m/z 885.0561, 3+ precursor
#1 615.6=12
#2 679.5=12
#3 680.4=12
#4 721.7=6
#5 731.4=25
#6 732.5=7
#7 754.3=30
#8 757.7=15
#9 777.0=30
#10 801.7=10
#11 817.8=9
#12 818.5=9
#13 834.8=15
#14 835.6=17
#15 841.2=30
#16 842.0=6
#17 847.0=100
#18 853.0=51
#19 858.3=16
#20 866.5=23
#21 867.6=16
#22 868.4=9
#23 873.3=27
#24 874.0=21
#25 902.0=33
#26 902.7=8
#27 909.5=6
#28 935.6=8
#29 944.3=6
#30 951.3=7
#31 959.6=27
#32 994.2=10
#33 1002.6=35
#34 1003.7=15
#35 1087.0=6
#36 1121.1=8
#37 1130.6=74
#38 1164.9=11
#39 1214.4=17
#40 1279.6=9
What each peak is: no ion series assigned
Candidates: unassigned

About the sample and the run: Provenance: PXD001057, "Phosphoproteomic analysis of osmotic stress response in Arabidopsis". The biological source of the sample is Arabidopsis thaliana. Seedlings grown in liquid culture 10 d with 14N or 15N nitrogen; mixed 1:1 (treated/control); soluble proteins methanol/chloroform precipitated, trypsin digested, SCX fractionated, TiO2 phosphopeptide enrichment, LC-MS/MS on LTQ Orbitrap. Experimental condition: strain: Columbia-0; genotype: wild type; time: 10 d growth, 5 min treatment; medium: modified Murashige and Skoog liquid medium with 1% sucrose; extract: soluble fraction, phosphopeptides enriched by TiO2; fraction: SCX fraction 8. Instrument = LTQ Orbitrap. Expect fragment mass errors of up to 0.5 m/z.